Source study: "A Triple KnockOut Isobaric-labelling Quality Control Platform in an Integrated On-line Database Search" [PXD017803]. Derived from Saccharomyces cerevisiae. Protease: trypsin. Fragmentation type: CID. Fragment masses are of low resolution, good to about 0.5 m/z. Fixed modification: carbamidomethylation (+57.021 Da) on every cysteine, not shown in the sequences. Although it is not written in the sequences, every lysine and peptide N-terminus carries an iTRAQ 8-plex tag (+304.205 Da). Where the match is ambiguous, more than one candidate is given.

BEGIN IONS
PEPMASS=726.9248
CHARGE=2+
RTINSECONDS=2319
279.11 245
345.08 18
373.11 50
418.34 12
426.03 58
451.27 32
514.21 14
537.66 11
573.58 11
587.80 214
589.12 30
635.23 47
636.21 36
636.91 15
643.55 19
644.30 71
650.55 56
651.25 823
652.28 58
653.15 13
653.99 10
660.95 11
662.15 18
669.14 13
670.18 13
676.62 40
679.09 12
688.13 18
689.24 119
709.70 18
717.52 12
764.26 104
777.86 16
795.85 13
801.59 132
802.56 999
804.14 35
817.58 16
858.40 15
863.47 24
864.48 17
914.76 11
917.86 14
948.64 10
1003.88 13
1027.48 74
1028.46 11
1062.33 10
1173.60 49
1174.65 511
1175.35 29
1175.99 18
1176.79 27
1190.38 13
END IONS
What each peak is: 279.11 y2 +PY, 426.03 y3 +F, 651.25 y5 +PQ, 764.26 y6 +I, 863.47 y7 +V, 689.24 b4, 802.56 b5 +I, 1027.48 b7 +PQ, 1174.65 b8 +F, 652.28 y5 M+1, 864.48 y7 M+1, 1028.46 b7 M+1
Putative peptide: ITAVIPQFPY (prob. 0.99)
Chemical formula: C64[13C]7H109N14[15N]O17 | Precursor mass error: +1.3 ppm | Explained intensity: 71% | Bonds covered: 5 of 9 | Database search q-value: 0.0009 | Species: Saccharomyces cerevisiae | Neutral mass: 1451.835 Da | Order not fixed by the main ion series: I1-A3, P6-Q7, P9-Y10